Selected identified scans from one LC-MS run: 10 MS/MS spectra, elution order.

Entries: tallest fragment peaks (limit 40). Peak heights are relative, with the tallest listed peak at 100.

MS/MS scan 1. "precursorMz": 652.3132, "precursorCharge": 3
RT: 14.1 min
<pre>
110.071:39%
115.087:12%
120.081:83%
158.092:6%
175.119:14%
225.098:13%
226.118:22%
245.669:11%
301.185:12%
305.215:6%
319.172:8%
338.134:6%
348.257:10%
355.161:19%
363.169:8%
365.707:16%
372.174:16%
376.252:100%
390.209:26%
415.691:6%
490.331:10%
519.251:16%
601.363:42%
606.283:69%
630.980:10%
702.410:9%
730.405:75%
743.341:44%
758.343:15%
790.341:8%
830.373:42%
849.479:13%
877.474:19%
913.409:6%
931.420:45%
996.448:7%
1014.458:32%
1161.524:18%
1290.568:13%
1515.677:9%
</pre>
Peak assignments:
mz,ion
110.071,immonium H
120.081,immonium F
158.092,y1-NH3
175.119,y1
225.098,SH internal
226.118,PQ internal
305.215,cleaved tag
319.172,y3
348.257,a1
355.161,PQE internal
363.169,y7-H2O 2+
372.174,y7 2+
376.252,b1
390.209,y4
415.691,y8 2+
519.251,y5
601.363,b3
606.283,y6
630.980,precursor-CH4SO 3+
702.410,a4
730.405,b4
743.341,y7
758.343,y14-CH4SO 2+
790.341,y14 2+
830.373,y8
849.479,a5
877.474,b5
913.409,y9-H2O
931.420,y9
1014.458,y10-CH4SO
1161.524,y11-CH4SO
1290.568,y12-CH4SO
1515.677,y14-CH4SO
Candidate: [+304.2071]-APQEFM[+15.9949]TSHSEAGSR
ID confidence: almost certain
Alternative assignments: -
Formula: C75[13C]7H128N22[15N]2O29S; Calculated monoisotopic mass: 1953.9175 Da; Share of listed intensity explained: 92%; Organism: Homo sapiens; Measured neutral mass: 1953.918 Da; Stretches of unproven order: P2-Q3, G13-S14

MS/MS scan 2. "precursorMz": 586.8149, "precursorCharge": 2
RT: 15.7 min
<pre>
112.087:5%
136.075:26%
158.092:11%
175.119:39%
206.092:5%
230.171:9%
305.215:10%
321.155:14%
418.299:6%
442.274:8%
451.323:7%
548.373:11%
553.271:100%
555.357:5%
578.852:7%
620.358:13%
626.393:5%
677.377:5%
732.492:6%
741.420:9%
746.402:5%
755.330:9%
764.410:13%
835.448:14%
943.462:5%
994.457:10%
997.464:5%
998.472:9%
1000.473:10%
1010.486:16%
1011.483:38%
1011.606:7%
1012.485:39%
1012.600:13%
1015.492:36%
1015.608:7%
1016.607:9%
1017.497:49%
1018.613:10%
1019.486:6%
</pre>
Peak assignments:
mz,ion
112.087,immonium R-NH3
136.075,immonium Y
158.092,y1-NH3
175.119,y1
305.215,cleaved tag
321.155,y2-NH3
418.299,b1
553.271,y5
620.358,b3
677.377,b4
746.402,b5-H2O
755.330,y7
764.410,b5
835.448,b6
Candidate: [+304.2071]-LSDGSAYR
ID confidence: almost certain
Alternative assignments: -
Formula: C44[13C]7H82N12[15N]2O17; Calculated monoisotopic mass: 1171.6158 Da; Share of listed intensity explained: 44%; Organism: Homo sapiens; Measured neutral mass: 1171.615 Da; Stretches of unproven order: S2-D3

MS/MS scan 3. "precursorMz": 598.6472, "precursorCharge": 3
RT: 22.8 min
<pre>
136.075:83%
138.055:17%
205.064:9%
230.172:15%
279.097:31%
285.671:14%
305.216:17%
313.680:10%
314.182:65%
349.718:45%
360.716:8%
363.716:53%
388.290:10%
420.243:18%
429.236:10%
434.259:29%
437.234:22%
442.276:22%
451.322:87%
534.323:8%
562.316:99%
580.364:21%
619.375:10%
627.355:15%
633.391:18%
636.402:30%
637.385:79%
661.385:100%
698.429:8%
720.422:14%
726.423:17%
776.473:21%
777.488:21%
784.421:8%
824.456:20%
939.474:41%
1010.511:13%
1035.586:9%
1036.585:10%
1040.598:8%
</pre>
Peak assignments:
mz,ion
136.075,immonium Y
205.064,M[+15.9949]G internal
279.097,YD internal
305.216,cleaved tag
434.259,b1
451.322,y1
534.323,a2
562.316,b2
580.364,y2
619.375,y3-H2O
633.391,a3
637.385,y3
661.385,b3
720.422,y4-CH4SO
784.421,y4
824.456,b4
939.474,b5
1010.511,b6
Candidate: [+304.2071]-EQVYDAM[+15.9949]GEK[+304.2071]
ID confidence: almost certain
Alternative assignments: -
Formula: C65[13C]14H126N14[15N]4O26S; Calculated monoisotopic mass: 1792.9162 Da; Share of listed intensity explained: 61%; Organism: Homo sapiens; Measured neutral mass: 1792.920 Da; Stretches of unproven order: none

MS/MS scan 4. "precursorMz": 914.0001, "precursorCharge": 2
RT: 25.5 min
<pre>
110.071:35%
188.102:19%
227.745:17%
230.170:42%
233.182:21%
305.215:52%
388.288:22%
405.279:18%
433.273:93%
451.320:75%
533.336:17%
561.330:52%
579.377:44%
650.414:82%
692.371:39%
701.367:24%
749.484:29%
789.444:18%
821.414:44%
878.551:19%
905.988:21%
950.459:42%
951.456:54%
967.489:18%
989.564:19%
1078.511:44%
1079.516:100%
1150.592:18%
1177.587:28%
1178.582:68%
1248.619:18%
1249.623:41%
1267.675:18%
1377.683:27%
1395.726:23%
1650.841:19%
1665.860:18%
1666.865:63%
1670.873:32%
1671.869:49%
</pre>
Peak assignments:
mz,ion
305.215,cleaved tag
405.279,a1
433.273,b1
451.320,y1
533.336,a2
561.330,b2
579.377,y2
650.414,y3
692.371,b3
749.484,y4
821.414,b4
950.459,b5
989.564,y6-NH3
1078.511,b6
1177.587,b7
1248.619,b8
1377.683,y9-NH3
Candidate: [+304.2071]-QQMEEQVAQK[+304.2071]
ID confidence: almost certain
Alternative assignments: -
Formula: C65[13C]14H133N17[15N]4O25S; Calculated monoisotopic mass: 1825.9853 Da; Share of listed intensity explained: 49%; Organism: Homo sapiens; Measured neutral mass: 1825.986 Da; Stretches of unproven order: none

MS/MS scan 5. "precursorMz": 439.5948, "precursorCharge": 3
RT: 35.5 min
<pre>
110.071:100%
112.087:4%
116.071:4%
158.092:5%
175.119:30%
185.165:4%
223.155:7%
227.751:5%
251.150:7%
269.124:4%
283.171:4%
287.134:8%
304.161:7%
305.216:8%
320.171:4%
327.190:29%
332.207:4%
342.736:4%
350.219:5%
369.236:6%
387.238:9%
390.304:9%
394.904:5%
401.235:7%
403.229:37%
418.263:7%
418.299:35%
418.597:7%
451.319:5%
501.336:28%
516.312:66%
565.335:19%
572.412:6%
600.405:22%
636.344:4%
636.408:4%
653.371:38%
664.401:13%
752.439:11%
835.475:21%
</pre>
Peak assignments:
mz,ion
110.071,immonium H
112.087,immonium R-NH3
158.092,y1-NH3
175.119,y1
223.155,HL-CO internal
251.150,HL internal
287.134,y2-NH3
304.161,y2
305.216,cleaved tag
327.190,y5 2+
350.219,VHL internal
390.304,a1
401.235,b4 2+
403.229,y3
418.263,precursor-CH4SO 3+
418.299,b1
418.597,precursor-CH4SO 3+ isotope
501.336,b2-CH4SO
516.312,y4
565.335,b2
600.405,b3-CH4SO
636.344,y5-NH3
636.408,a3
653.371,y5
664.401,b3
752.439,y6
835.475,y7-CH4SO
Candidate: [+304.2071]-LM[+15.9949]VHLVER
ID confidence: almost certain
Alternative assignments: -
Formula: C52[13C]7H102N14[15N]2O15S; Calculated monoisotopic mass: 1315.7607 Da; Share of listed intensity explained: 89%; Organism: Homo sapiens; Measured neutral mass: 1315.763 Da; Stretches of unproven order: none

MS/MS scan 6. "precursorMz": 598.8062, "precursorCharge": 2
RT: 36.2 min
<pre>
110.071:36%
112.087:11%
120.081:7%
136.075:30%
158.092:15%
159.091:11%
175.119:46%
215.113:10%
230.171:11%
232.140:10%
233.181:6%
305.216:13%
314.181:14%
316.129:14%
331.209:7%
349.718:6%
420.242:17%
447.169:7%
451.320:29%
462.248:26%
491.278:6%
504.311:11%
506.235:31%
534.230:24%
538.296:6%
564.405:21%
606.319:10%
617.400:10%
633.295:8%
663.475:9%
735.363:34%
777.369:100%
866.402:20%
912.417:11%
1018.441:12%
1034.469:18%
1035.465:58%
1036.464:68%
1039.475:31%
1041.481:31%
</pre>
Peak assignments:
mz,ion
112.087,immonium R-NH3
158.092,y1-NH3
159.091,immonium W
175.119,y1
215.113,y2-NH3
232.140,y2
305.216,cleaved tag
314.181,y3-NH3
331.209,y3
420.242,b1
447.169,WEM internal
462.248,y4
606.319,b2
735.363,b3
777.369,y6
866.402,b4
Candidate: [+304.2071]-DWEMVGR
ID confidence: almost certain
Alternative assignments: -
Formula: C46[13C]7H82N12[15N]2O15S; Calculated monoisotopic mass: 1195.5980 Da; Share of listed intensity explained: 42%; Organism: Homo sapiens; Measured neutral mass: 1195.598 Da; Stretches of unproven order: none

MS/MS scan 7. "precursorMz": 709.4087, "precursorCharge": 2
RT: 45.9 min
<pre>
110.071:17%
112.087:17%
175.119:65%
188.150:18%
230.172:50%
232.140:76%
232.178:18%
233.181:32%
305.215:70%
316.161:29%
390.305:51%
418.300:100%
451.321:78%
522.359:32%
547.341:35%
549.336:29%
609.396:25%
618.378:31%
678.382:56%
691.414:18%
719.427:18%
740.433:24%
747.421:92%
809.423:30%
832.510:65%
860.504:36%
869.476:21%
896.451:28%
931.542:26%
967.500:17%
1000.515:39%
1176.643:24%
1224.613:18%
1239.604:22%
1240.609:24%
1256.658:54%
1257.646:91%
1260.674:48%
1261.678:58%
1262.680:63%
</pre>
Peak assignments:
mz,ion
305.215,cleaved tag
390.305,a1
418.300,b1
451.321,y1
522.359,y2
549.336,b2
609.396,y3
678.382,b3
740.433,y4
809.423,b4
869.476,y5
896.451,b5
967.500,b6
1000.515,y6
Candidate: [+304.2071]-IMEMSAK[+304.2071]
ID confidence: almost certain
Alternative assignments: -
Formula: C49[13C]14H110N10[15N]4O17S2; Calculated monoisotopic mass: 1416.7966 Da; Share of listed intensity explained: 36%; Organism: Homo sapiens; Measured neutral mass: 1416.803 Da; Stretches of unproven order: none

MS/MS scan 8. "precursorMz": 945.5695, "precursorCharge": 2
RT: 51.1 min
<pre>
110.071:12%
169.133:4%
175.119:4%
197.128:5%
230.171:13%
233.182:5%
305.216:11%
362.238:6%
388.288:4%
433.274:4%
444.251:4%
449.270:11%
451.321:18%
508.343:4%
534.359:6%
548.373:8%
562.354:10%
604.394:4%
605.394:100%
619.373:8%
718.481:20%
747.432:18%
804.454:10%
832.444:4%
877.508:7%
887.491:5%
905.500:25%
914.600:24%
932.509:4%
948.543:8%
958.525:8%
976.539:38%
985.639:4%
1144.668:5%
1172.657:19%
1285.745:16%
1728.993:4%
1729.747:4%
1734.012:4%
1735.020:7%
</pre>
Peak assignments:
mz,ion
169.133,PV-CO internal
197.128,PV internal
305.216,cleaved tag
362.238,b1
449.270,b2
451.321,y1
508.343,y2
534.359,a3
562.354,b3
605.394,y3
619.373,b4
718.481,y4
747.432,b5
804.454,b6
877.508,a7
887.491,b7-H2O
905.500,b7
914.600,y6
948.543,a8
958.525,b8-H2O
976.539,b8
985.639,y7
1144.668,a10
1172.657,b10
1285.745,b11
Candidate: [+304.2071]-GSLGQGTAPVLPGK[+304.2071]
ID confidence: almost certain
Alternative assignments: -
Formula: C72[13C]14H146N18[15N]4O24; Calculated monoisotopic mass: 1889.1231 Da; Share of listed intensity explained: 82%; Organism: Homo sapiens; Measured neutral mass: 1889.124 Da; Stretches of unproven order: P9-V10

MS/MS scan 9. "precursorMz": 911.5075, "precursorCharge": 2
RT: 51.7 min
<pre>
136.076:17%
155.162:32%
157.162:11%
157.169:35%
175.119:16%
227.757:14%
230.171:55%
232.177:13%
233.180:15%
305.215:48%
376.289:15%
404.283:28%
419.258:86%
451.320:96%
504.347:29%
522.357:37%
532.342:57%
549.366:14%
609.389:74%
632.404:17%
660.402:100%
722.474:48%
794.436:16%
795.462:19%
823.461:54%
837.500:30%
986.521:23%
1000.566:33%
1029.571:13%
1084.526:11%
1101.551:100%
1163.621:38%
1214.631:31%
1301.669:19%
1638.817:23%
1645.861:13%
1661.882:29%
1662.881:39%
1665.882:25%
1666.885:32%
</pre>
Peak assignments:
mz,ion
305.215,cleaved tag
376.289,a1
404.283,b1
451.320,y1
504.347,a2
532.342,b2
794.436,b4
Candidate: [+304.2071]-VQFDGTNSAFK[+304.2071]
ID confidence: highly likely
Alternative assignments: -
Formula: C70[13C]14H130N16[15N]4O24; Calculated monoisotopic mass: 1820.9918 Da; Share of listed intensity explained: 21%; Organism: Homo sapiens; Measured neutral mass: 1821.000 Da; Stretches of unproven order: F3-D4, G5-F10

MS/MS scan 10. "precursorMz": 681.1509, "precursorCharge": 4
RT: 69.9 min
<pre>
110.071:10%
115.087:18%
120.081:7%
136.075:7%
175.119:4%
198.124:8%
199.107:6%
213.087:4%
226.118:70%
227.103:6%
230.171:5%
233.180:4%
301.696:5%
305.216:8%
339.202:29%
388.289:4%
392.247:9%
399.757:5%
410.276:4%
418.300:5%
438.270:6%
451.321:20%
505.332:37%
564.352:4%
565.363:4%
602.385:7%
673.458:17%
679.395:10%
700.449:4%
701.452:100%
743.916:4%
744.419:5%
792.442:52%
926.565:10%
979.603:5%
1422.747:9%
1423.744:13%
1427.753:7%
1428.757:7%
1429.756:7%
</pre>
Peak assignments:
mz,ion
198.124,PQ-CO internal
199.107,PE-CO internal
226.118,PQ internal
227.103,PE internal
305.216,cleaved tag
339.202,PQL internal
392.247,b1
438.270,VPQL internal
451.321,y1
505.332,b2
564.352,y4 2+
602.385,b3
673.458,a4
679.395,y6 2+
701.452,b4
743.916,y7 2+
744.419,y7 2+ isotope
792.442,y8 2+
926.565,b6
Candidate: [+304.2071]-SLPVPQLVPETEDEK[+304.2071]K[+304.2071]
ID confidence: almost certain
Alternative assignments: -
Formula: C104[13C]21H208N22[15N]6O37; Calculated monoisotopic mass: 2720.5782 Da; Share of listed intensity explained: 75%; Organism: Homo sapiens; Measured neutral mass: 2720.574 Da; Stretches of unproven order: P5-Q6, L7-V8, T11-E12, D13-K15

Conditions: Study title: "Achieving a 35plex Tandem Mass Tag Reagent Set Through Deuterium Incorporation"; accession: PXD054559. The sample analysed here came from Homo sapiens. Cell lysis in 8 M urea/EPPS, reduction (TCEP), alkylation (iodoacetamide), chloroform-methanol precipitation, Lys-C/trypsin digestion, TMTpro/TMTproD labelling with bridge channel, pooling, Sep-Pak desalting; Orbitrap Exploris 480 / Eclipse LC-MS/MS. The sample: material: cells. Digested with trypsin. Fragmentation technique: HCD.